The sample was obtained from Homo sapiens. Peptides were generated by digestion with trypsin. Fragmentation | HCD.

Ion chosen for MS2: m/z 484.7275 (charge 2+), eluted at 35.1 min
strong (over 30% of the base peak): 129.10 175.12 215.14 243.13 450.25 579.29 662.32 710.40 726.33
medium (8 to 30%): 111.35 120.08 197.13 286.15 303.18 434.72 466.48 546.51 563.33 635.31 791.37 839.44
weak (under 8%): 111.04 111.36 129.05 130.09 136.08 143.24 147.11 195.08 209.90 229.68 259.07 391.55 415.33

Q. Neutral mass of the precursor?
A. 967.440 Da, found by subtracting 1.00728 from the m/z and multiplying the difference by 2.

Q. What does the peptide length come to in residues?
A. A total of 7 residues.

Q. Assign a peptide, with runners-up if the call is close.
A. {"LEM(ox)EFQR": 0.99}

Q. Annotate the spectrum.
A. {"120.08": "imm. F", "175.12": "y1+", "215.14": "a2+", "243.13": "b2+", "286.15": "y2-NH3+", "303.18": "y2+", "450.25": "y3+", "579.29": "y4+", "662.32": "y5-CH4SO+", "726.33": "y5+", "791.37": "y6-CH4SO+"}

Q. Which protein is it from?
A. Ventral anterior homeobox 1 (VAX1, Q5SQQ9), residues 115 to 121 (not unique: other genes encoding it, 1).